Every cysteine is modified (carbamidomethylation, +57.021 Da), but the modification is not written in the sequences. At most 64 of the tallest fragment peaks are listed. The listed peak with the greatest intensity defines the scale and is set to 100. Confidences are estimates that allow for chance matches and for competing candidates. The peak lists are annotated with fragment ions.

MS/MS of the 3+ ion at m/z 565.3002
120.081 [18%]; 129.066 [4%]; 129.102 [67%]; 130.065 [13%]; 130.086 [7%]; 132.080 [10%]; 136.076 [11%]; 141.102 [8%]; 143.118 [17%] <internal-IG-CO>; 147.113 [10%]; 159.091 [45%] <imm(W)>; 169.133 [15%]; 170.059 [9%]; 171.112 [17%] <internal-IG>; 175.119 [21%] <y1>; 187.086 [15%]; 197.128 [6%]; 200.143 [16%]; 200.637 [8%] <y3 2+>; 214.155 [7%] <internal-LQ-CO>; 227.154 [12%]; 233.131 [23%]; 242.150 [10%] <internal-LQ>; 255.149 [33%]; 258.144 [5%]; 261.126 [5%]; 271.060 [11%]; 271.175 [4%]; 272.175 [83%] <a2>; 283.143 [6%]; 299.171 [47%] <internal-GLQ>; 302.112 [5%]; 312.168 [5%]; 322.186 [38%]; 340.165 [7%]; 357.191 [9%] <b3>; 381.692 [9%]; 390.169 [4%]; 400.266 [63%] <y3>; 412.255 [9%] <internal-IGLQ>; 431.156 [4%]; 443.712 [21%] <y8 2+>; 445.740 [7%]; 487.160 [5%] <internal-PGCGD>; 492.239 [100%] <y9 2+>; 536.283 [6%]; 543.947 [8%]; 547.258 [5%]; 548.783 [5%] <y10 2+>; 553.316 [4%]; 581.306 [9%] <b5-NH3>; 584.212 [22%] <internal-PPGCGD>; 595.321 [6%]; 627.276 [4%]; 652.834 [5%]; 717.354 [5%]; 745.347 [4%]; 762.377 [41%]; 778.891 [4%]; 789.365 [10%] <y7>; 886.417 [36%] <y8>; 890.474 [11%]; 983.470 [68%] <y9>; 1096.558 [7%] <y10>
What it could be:
  WIGLQLPPGCGDPKR: secure
Calculated monoisotopic mass: 1692.8770 Da
Precursor mass error: +1.0 ppm
Share of listed intensity explained: 56%
Cleavages seen: 7 of 14
Protein's organism: Homo sapiens
Residues the ladder does not order: W1-G3, L4-Q5, G9-D12, P13-K14
Likely also present: M(ox)LEDWIKPENFQK (3+, m/z 565.28): y1 147.113, b2 261.126, b3 390.169, y4 536.283, y6 762.377, y7 890.474

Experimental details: Sample from Homo sapiens. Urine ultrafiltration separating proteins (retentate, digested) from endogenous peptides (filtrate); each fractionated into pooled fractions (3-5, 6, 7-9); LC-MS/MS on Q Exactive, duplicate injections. Conditions of this sample: material: urine; clinical group: healthy; extract: protein fraction (ultrafiltration retentate, digested); fraction: fraction 6; method: LC-MS/MS, Q Exactive. For these spectra the fragmentation method was HCD.